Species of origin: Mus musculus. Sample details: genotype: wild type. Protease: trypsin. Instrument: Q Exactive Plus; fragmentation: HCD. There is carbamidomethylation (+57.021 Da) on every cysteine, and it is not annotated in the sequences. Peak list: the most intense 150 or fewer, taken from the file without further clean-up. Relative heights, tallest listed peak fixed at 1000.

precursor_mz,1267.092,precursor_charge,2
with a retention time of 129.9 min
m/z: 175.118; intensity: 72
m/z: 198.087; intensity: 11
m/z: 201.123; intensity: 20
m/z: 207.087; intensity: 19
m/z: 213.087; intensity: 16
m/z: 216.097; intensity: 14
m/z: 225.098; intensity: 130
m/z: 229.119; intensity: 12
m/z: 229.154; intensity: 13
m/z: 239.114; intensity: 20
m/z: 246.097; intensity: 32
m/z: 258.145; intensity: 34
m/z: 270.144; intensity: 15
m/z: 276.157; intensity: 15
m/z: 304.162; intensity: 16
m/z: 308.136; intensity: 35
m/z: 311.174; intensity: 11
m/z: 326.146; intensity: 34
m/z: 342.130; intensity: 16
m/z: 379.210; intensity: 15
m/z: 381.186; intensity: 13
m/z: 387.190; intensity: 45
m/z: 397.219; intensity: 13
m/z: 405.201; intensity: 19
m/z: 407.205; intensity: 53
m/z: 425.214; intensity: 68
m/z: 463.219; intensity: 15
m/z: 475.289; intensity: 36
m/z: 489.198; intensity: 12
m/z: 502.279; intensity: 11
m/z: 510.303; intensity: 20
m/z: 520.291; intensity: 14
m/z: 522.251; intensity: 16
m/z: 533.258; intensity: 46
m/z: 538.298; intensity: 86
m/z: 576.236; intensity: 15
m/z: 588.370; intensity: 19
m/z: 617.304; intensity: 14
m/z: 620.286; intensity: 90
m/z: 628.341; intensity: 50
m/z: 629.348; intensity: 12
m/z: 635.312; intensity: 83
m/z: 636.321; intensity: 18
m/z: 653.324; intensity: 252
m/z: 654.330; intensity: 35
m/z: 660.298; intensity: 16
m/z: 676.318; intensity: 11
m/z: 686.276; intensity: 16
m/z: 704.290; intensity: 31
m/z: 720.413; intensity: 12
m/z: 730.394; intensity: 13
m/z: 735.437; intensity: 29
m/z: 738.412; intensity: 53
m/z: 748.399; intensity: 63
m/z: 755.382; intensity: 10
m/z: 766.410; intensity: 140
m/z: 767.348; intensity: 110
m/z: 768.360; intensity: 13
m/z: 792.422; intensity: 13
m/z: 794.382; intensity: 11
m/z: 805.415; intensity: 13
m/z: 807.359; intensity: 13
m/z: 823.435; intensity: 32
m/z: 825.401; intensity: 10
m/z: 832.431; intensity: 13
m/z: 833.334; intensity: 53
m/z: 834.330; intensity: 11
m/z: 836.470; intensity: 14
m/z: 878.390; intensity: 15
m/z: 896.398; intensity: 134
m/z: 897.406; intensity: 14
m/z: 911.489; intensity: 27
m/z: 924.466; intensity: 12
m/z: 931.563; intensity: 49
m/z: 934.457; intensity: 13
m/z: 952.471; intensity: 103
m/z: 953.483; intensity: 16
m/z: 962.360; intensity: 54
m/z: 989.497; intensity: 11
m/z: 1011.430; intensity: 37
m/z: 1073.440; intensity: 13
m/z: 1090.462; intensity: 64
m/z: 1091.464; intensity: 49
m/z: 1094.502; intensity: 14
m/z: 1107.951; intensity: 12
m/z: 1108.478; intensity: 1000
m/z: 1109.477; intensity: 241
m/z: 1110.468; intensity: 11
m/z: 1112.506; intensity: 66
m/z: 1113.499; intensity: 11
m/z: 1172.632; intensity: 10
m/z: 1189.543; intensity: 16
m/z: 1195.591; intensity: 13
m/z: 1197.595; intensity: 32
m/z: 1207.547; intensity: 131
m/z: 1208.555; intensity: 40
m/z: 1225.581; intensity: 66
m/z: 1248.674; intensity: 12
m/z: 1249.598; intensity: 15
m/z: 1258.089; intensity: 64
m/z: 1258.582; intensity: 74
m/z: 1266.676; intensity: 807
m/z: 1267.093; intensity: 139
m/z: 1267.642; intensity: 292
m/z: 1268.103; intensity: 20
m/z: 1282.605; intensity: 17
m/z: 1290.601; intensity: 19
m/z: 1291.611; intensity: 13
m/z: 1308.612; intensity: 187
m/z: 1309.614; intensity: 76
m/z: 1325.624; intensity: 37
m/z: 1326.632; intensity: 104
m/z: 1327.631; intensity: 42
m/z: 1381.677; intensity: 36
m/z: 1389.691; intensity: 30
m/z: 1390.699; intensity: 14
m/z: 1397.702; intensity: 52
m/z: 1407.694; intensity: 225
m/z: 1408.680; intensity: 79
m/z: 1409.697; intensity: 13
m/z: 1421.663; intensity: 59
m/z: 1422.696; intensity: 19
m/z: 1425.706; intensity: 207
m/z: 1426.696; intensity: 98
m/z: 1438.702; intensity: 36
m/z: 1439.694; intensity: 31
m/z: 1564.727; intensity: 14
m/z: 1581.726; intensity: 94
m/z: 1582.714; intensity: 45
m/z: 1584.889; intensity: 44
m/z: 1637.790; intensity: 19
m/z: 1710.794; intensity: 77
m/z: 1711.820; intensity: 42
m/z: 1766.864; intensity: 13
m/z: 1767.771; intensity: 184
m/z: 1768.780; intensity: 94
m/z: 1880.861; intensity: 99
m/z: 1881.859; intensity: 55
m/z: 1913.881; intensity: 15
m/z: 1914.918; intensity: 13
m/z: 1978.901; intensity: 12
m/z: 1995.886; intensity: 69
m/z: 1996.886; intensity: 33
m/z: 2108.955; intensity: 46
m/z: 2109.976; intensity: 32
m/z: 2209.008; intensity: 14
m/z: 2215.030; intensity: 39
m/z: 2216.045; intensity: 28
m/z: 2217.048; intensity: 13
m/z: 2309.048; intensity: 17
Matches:
- HSTVLDIGECLTVPDEFSQEEK: 0.99
Monoisotopic mass: 2532.1690 Da
Explained intensity: 67%
Backbone bonds with an ion: 19 of 21
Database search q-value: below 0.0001
Protein match: Mitochondrial adenyl nucleotide antiporter SLC25A23 (Slc25a23, Q6GQS1)
Protein positions: 158-179
Organism: Mus musculus
Neutral mass: 2532.169 Da
Residues whose order the peaks leave open: H1-S2, E21-K22
Explained peaks:
mz,ion
198.087,internal SQ-H2O
201.123,internal TV
207.087,b2-H2O+
213.087,internal PD
216.097,internal SQ
225.098,b2+
229.119,internal LD
258.145,y2-H2O+
276.157,y2+
308.136,b3-H2O+
326.146,b3+
342.130,internal PDE
387.190,y3-H2O+
397.219,a4+
405.201,y3+
407.205,b4-H2O+
425.214,b4+
489.198,internal PDEF
510.303,a5+
520.291,b5-H2O+
533.258,y4+
538.298,b5+
620.286,y5+
635.312,b6-H2O+
636.321,b6-H2O+ iso1
653.324,b6+
654.330,b6+ iso1
704.290,internal PDEFSQ
738.412,a7+
748.399,b7-H2O+
766.410,b7+
767.348,y6+
805.415,b8-H2O+
823.435,b8+
878.390,y7-H2O+
896.398,y7+
897.406,y7+ iso1
934.457,b9-H2O+
952.471,b9+
953.483,b9+ iso1
1011.430,y8+
1090.462,y9-H2O+
1091.464,y9-H2O+ iso1
1094.502,b10-H2O+
1108.478,y9+
1109.477,y9+ iso1
1112.506,b10+
1189.543,y10-H2O+
1197.595,a11+
1207.547,y10+
1208.555,y10+ iso1
1225.581,b11+
1258.089,precursor-H2O++
1258.582,precursor-H2O++ iso1
1267.093,precursor++
1290.601,y11-H2O+
1291.611,y11-H2O+ iso1
1308.612,y11+
1309.614,y11+ iso1
1326.632,b12+
1327.631,b12+ iso1
1397.702,a13+
1407.694,b13-H2O+
1421.663,y12+
1425.706,b13+
1581.726,y13+
1637.790,b15+
1767.771,y15+
1768.780,y15+ iso1
1880.861,y16+
1881.859,y16+ iso1
1913.881,b17+
1995.886,y17+
1996.886,y17+ iso1
2108.955,y18+
2109.976,y18+ iso1
2309.048,y20+